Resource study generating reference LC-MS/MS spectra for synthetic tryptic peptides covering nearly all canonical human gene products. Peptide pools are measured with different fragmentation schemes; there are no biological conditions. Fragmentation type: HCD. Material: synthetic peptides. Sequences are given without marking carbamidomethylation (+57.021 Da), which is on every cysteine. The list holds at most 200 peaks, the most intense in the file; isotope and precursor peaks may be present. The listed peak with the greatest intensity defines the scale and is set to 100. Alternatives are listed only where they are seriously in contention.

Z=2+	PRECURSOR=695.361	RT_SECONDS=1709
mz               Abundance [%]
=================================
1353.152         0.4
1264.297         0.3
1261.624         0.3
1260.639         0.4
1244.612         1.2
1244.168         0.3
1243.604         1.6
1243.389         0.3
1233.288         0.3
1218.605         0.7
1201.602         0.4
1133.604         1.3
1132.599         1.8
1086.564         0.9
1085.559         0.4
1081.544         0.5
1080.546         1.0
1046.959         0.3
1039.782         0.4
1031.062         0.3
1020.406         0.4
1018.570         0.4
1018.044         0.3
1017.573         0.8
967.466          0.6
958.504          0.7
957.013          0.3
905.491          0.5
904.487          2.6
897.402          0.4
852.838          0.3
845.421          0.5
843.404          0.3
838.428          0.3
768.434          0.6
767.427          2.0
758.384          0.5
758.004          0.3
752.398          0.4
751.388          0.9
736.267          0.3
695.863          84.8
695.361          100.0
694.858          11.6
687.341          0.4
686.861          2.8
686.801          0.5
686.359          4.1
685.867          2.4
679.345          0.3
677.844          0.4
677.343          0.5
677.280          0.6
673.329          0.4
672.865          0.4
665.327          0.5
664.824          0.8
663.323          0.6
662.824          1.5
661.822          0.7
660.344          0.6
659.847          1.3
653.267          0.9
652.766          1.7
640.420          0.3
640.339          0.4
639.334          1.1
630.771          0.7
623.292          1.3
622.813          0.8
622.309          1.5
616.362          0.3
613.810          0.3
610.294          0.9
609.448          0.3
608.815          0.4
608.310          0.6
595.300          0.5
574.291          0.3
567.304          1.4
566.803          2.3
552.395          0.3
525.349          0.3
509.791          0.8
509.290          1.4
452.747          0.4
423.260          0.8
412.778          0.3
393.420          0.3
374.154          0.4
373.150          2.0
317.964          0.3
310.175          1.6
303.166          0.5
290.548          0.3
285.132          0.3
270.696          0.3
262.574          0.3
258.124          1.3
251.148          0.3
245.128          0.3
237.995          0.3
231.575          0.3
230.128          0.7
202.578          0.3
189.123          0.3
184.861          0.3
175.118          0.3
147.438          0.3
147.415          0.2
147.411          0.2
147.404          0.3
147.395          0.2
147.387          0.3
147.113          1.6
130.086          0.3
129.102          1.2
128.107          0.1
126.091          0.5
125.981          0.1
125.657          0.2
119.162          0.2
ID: AWDLHKSELYK
Assignment confidence: 99%
Molecular formula: C65H96N16O18
Backbone bonds with an ion: 9 of 10
Order taken from the database: S7-E8
Assigned peaks: 147.113 = y1 +K, 310.175 = y2 +Y, 423.260 = y3 +L, 639.334 = y5 +SE, 767.427 = y6 +K, 904.487 = y7 +H, 452.747 = y7^2+, 1017.573 = y8 +L, 509.290 = y8^2+, 1132.599 = y9 +D, 566.803 = y9^2+, 659.847 = y10^2+ +W, 258.124 = b2 +AW, 373.150 = b3 +D, 623.292 = b5 +LH, 751.388 = b6 +K, 967.466 = b8 +SE, 1080.546 = b9 +L, 1243.604 = b10 +Y, 622.309 = b10^2+, 129.102 = y1-H2O, 130.086 = y1-NH3, 230.128 = a2, 595.300 = a5, 686.359 = precursor-H2O^2+, 695.361 = precursor^2+, 251.148 = internal LH, 374.154 = b3 13C, 509.791 = y8^2+ 13C, 567.304 = y9^2+ 13C, 622.813 = b10^2+ 13C, 640.339 = y5 13C, 660.344 = y10^2+ 13C, 686.861 = precursor-H2O^2+ 13C, 695.863 = precursor^2+ 13C, 752.398 = b6 13C, 768.434 = y6 13C, 905.491 = y7 13C, 1018.570 = y8 13C, 1081.544 = b9 13C, 1133.604 = y9 13C, 1244.612 = b10 13C